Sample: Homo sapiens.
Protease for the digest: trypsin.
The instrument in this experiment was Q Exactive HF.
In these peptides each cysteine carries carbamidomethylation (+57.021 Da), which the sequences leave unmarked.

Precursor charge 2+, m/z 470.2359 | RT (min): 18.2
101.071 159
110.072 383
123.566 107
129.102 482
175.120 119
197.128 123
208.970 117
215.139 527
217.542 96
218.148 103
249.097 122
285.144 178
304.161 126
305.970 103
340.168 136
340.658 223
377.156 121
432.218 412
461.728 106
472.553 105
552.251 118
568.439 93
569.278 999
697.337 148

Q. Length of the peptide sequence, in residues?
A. Residue count: 7.

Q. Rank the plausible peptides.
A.
1. ELQHQER (prob. 0.99)

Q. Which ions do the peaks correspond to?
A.
y1: 175.120
y2: 304.161
y3: 432.218
y4: 569.278
y4^2+: 285.144
y5: 697.337
y4-NH3: 552.251
y5-H2O^2+: 340.168
y5-NH3^2+: 340.658
a2: 215.139
Imm-Q: 101.071
Imm-H: 110.072

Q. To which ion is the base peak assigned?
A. mz=569.278; ion=y4; description=the last 4 residues (HQER), charge 1+

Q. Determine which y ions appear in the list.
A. y1, y2, y3, y4 and y5.

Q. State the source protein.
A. Plasmalemma vesicle-associated protein (PLVAP, Q9BX97), residues 205 to 211.